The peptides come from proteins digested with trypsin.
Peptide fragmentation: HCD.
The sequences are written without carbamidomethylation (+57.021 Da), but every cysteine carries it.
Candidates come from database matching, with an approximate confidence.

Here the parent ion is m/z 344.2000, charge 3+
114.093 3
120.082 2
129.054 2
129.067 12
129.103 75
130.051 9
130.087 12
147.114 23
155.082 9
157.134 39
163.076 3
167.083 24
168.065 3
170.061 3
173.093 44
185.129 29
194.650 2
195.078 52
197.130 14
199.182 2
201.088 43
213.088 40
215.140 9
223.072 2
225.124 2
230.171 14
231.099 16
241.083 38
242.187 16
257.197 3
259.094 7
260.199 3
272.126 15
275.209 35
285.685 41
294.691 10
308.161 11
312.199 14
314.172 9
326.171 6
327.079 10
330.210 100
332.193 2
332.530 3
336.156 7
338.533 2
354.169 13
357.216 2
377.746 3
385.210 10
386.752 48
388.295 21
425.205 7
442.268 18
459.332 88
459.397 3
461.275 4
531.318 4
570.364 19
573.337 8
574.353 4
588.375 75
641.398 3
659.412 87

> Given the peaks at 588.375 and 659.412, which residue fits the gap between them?
Difference 71.037, in line with alanine (A) (residue mass 71.037).

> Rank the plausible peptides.
EELAEALKK (firm, 99%)

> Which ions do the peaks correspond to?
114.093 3 unknown
120.082 2 unknown
129.054 2 unknown
129.067 12 unknown
129.103 75 y1-H2O
130.051 9 unknown
130.087 12 y1-NH3
147.114 23 y1
155.082 9 unknown
157.134 39 internal LA-CO
163.076 3 unknown
167.083 24 unknown
168.065 3 unknown
170.061 3 unknown
173.093 44 internal AE-CO
185.129 29 internal LA
194.650 2 y3 2+
195.078 52 unknown
197.130 14 unknown
199.182 2 unknown
201.088 43 internal AE
213.088 40 unknown
215.140 9 unknown
223.072 2 unknown
225.124 2 unknown
230.171 14 y4 2+
231.099 16 a2
241.083 38 b2-H2O
242.187 16 internal LK
257.197 3 y2-H2O
259.094 7 b2
260.199 3 unknown
272.126 15 internal AEA
275.209 35 y2
285.685 41 y5-H2O 2+
294.691 10 y5 2+
308.161 11 unknown
312.199 14 unknown
314.172 9 internal ELA
326.171 6 unknown
327.079 10 unknown
330.210 100 y6 2+
332.193 2 unknown
332.530 3 unknown
336.156 7 unknown
338.533 2 unknown
354.169 13 b3-H2O
357.216 2 unknown
377.746 3 y7-H2O 2+
385.210 10 internal LAEA
386.752 48 y7 2+
388.295 21 y3
425.205 7 b4-H2O
442.268 18 y8-H2O 2+
459.332 88 y4
459.397 3 unknown
461.275 4 unknown
531.318 4 unknown
570.364 19 y5-H2O
573.337 8 unknown
574.353 4 unknown
588.375 75 y5
641.398 3 y6-H2O
659.412 87 y6